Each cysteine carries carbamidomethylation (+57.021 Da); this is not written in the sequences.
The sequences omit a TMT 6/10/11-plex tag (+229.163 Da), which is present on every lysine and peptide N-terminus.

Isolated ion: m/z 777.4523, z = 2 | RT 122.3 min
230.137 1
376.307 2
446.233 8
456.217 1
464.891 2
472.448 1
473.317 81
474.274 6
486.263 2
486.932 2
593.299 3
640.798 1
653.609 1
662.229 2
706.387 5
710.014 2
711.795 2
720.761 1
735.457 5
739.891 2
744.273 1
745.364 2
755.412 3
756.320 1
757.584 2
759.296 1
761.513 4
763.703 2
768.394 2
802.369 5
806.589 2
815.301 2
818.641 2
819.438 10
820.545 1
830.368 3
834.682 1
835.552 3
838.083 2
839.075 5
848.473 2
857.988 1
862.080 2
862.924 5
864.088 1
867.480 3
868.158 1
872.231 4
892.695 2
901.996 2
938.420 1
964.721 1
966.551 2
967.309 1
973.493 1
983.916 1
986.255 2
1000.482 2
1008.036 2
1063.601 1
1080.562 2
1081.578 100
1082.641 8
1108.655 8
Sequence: TDFLIFDPK (confidence 0.98)
PTMs: only the fixed ones
Monoisotopic mass: 1552.8907 Da
Error: -0.4 ppm
Matched intensity: 64%
Cleavages seen: 6 of 8
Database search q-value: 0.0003
From protein: Heparanase (HPSE, Q9Y251)
Observed mass: 1552.890 Da
Ions assigned: y2 = 473.32; y5 = 848.47; y7 = 1108.66; b2 = 446.23; b3 = 593.30; b4 = 706.39; b5 = 819.44; b6 = 966.55; b7 = 1081.58; b7-H2O = 1063.60

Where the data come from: The sample was prepared from Homo sapiens. The sample: fraction: 18. Proteins were proteolysed with trypsin. MS/MS on Orbitrap Fusion Lumos, fragmentation by CID.